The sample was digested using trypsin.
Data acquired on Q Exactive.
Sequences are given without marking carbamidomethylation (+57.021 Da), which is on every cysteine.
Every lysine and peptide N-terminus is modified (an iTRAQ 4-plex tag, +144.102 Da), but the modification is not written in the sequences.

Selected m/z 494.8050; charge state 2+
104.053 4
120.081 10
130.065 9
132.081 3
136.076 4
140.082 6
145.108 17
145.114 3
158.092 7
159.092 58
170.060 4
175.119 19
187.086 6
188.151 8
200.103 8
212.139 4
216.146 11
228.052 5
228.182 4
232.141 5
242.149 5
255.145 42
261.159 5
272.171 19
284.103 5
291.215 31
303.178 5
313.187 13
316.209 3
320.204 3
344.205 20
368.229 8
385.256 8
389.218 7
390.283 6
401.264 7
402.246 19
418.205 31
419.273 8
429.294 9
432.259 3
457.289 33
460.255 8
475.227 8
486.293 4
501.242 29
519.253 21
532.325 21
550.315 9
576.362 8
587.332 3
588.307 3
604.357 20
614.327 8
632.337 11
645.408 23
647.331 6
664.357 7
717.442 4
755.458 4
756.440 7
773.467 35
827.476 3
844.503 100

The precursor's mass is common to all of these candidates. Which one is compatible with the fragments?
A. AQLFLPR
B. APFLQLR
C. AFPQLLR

A, which is AQLFLPR.

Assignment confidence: confident
Identified fragments: 120.081 = F immonium, 145.108 = tag ion, 158.092 = y1-NH3, 175.119 = y1, 188.151 = a1, 216.146 = b1, 255.145 = y2-NH3, 272.171 = y2, 316.209 = a2, 344.205 = b2, 368.229 = y3-NH3, 385.256 = y3, 389.218 = internal QLF, 429.294 = a3, 457.289 = b3, 486.293 = p-NH3²⁺, 532.325 = y4, 576.362 = a4, 587.332 = b4-NH3, 604.357 = b4, 645.408 = y5, 717.442 = b5, 756.440 = y6-NH3, 773.467 = y6